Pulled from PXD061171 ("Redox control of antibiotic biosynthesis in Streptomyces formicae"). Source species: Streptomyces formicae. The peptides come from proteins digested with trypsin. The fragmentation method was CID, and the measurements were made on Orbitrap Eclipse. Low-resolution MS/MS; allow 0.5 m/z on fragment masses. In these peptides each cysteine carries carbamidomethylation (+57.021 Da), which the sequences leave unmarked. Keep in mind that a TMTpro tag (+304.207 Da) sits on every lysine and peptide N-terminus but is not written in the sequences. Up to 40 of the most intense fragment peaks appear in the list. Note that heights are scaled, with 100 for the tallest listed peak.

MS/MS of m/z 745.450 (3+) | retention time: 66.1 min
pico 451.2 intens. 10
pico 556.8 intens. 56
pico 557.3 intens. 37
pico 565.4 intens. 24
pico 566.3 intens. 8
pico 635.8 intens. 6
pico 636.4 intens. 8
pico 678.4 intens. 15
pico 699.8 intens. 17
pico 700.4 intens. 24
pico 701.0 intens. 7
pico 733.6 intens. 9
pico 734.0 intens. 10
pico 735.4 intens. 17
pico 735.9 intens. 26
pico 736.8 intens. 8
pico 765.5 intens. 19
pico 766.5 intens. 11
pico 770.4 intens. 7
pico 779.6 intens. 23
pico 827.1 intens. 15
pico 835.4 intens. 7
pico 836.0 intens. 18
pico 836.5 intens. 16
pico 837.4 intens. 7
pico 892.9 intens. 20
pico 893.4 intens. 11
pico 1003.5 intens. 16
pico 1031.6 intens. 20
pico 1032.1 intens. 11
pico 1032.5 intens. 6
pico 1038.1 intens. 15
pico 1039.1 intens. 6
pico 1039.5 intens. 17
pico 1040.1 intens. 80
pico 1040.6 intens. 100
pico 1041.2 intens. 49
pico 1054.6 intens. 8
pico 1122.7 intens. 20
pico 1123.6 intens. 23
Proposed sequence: KLFDGTQASLNK, high
Mods: only the fixed ones
Bond coverage: 7 of 11
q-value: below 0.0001
Protein: Glycosyl hydrolase (KY5_7052c, A0A291QJS6)
Residues the ladder does not order: K1-D4, G5-T6
Peaks accounted for: y(1) +K 451.2, y(2) +N 565.4, y(3) +L 678.4, y(4) +S 765.5, y(5) +A 836.5, y(8) +GTQ 1122.7, b(4)++ 556.8, b(6)++ +GT 636.4, b(7)++ +Q 700.4, b(8)++ +A 735.4, b(10)++ +SL 836.0, b(11)++ +N 892.9, y(2) isotope 566.3, y(4) isotope 766.5, y(5) isotope 837.4